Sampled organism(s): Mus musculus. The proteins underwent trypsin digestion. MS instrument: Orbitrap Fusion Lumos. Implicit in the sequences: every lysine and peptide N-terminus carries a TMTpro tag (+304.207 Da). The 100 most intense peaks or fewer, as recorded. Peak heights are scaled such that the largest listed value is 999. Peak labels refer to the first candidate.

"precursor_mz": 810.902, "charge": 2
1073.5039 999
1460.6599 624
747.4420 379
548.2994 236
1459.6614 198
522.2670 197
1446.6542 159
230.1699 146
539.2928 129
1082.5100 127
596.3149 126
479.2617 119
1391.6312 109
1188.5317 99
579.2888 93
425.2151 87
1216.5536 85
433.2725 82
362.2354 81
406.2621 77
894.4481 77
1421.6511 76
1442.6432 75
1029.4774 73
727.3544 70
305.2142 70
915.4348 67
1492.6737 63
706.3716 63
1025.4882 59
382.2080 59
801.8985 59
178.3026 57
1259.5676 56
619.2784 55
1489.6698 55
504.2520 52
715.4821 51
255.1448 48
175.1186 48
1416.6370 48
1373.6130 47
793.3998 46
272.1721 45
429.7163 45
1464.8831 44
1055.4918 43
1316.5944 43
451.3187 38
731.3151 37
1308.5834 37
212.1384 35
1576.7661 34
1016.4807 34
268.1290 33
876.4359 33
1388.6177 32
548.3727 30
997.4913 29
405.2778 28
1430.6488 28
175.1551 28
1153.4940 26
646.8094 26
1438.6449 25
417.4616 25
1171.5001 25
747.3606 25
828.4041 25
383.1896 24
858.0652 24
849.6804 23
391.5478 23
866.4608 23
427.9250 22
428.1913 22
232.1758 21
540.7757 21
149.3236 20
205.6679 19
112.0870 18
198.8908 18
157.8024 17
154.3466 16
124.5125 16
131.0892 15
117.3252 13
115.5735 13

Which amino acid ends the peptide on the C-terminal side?
R = arginine.

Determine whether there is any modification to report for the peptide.
Yes, it is modified: oxidation on P11.

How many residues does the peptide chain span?
Its length is 14 residues.

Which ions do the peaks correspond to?
y1 +R (175.12); y2 +P (272.17); y5 +PP[Oxidation]G (539.29); y6 +G (596.31); y7 +M (727.35); y8 +T (828.40); y9 +S (915.43); y10 +T (1016.48); y11 +G (1073.50); y12 +D (1188.53); y13 +A (1259.57); b1 +G (362.24); b2 +A (433.27); b3 +D (548.30); b5 +GT (706.37); b6 +S (793.40); b7 +T (894.45); b8 +M (1025.49); b9 +G (1082.51); y2-NH3 (255.14); y4-NH3 (425.22); y5-NH3 (522.27); y6-NH3 (579.29); y11-H2O (1055.49); y12-NH3 (1171.50); b7-H2O (876.44); a2 (405.28); a8 (997.49); precursor-H2O++ (801.90); int GPP[Oxidation] (268.13); imm(R-NH3) (112.09); whole tag (305.21)

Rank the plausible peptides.
GADGTSTMGPP[Oxidation]GPR
Probability correct: 0.98
Alternatives: -

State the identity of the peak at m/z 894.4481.
m/z 894.4481 is assigned as b7, that is, the first 7 residues (GADGTST), charge 1+.

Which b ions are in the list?
b1, b2, b3, b5, b6, b7, b8 and b9.